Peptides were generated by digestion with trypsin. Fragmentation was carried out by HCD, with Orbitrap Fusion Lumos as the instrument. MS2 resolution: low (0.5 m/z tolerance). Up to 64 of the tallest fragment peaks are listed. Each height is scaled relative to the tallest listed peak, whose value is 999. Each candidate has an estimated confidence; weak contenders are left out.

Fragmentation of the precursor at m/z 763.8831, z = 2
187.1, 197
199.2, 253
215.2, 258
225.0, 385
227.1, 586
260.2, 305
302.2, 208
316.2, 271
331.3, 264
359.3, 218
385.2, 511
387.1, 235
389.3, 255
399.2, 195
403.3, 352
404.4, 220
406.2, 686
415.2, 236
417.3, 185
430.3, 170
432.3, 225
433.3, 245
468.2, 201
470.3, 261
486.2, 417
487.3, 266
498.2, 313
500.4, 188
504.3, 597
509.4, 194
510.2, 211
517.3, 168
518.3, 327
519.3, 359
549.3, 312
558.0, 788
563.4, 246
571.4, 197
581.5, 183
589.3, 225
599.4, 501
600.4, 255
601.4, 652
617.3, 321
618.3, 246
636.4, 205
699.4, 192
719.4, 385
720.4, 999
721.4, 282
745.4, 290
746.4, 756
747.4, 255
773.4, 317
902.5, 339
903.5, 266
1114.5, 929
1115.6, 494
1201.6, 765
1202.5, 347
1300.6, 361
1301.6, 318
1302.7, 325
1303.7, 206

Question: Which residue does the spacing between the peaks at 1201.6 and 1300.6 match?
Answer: The step is 99.0; valine (V) has residue mass 99.1 and matches it.

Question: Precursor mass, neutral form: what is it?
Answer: With 1.00728 as the proton mass, (m/z − 1.00728) × 2 = 1525.752 Da.

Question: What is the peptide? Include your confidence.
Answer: ILVSPDEHQGEFR
Estimated confidence: 99%

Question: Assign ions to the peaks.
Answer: 1114.5 = y(9), 558.0 = y(9) 2+, 1201.6 = y(10), 601.4 = y(10) 2+, 227.1 = b(2), 1115.6 = y(9) isotope, 1300.6 = y(11), 1202.5 = y(10) isotope, 902.5 = y(7), 1301.6 = y(11) isotope, 773.4 = y(6), 199.2 = a(2), 433.3 = y(3)-H2O, 510.2 = b(5) or b(9) 2+, 636.4 = y(5), 509.4 = y(8) 2+, 500.4 = y(8)-H2O 2+